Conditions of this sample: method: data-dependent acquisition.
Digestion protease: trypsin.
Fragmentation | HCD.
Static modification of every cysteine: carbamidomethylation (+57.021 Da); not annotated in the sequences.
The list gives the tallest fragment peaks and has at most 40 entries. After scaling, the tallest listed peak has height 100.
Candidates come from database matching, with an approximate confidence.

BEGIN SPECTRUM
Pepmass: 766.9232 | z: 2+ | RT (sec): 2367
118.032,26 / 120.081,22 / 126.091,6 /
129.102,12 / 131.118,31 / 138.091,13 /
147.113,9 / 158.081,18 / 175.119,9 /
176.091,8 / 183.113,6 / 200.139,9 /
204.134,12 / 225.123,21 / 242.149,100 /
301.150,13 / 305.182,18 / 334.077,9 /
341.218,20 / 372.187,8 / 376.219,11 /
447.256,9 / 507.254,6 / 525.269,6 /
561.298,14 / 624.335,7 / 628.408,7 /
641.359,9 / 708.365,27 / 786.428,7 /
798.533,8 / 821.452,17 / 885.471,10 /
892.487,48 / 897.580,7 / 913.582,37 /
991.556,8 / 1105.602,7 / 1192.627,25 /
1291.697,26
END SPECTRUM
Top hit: IQVSNVAIFNAATGK [near certain]
Theoretical neutral mass: 1531.8358 Da; Cleavages seen: 13 of 14; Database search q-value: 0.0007; Measured neutral mass: 1531.832 Da; Specificity: one end was not made by the enzyme
Explained peaks: 242.15 = b2, 892.49 = y9, 708.37 = y7, 1291.70 = y13, 1192.63 = y12, 120.08 = Imm-F, 225.12 = b2-NH3, 341.22 = b3, 305.18 = y3, 821.45 = y8, 561.30 = y6, 301.15 = int(VSN), 204.13 = y2, 129.10 = y1-H2O, 376.22 = y4, 147.11 = y1, 447.26 = y5, 641.36 = b6, 991.56 = y10, 372.19 = int(SNVA), 1105.60 = y11, 624.34 = b6-NH3, 525.27 = b5-NH3